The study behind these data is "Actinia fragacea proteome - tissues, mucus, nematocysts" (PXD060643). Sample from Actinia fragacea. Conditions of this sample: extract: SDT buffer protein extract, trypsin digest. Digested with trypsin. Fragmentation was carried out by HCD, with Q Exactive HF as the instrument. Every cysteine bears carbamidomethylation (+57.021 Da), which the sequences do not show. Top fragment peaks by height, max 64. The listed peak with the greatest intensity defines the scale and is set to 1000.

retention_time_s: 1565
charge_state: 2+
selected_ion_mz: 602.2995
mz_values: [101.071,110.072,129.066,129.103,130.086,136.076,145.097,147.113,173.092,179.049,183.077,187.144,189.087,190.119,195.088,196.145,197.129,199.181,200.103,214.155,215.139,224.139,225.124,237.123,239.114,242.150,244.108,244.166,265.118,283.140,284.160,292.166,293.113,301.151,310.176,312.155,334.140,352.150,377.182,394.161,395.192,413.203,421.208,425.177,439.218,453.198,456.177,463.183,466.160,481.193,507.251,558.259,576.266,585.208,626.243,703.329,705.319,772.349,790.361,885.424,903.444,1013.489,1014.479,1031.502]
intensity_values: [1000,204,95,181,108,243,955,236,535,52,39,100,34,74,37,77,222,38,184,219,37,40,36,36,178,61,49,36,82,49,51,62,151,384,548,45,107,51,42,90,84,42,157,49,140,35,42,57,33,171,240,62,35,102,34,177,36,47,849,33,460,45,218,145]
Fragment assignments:
  147.113 y1
  310.176 y2
  439.218 y3
  703.329 y5
  790.361 y6
  903.444 y7
  1031.502 y8
  173.092 b2
  301.151 b3
  129.103 y1-H2O
  130.086 y1-NH3
  292.166 y2-H2O
  421.208 y3-H2O
  772.349 y6-H2O
  1013.489 y8-H2O
  1014.479 y8-NH3
  507.251 y8-H2O++
  283.140 b3-H2O
  145.097 a2
  189.087 internal ST
  200.103 internal AQ
  214.155 internal QI-CO
  237.123 internal TY-CO
  242.150 internal QI
  265.118 internal TY
  293.113 internal YE
  334.140 internal STY-H2O
  352.150 internal STY
  394.161 internal TYE
  456.177 internal YEY
  481.193 internal STYE
  101.071 immonium Q
  136.076 immonium Y
Proposed sequence: TAQISTYEYK - 99%
PTMs: none; Elemental formula: C54H82N12O19; Precursor mass error: +2.1 ppm; Explained intensity: 80%; Cleavages seen: 7 of 9; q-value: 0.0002; Protein: GPI-anchored protein pfl2 (LOC116288024, A0A6P8H562); Residues: 192-201; Measured neutral mass: 1202.584 Da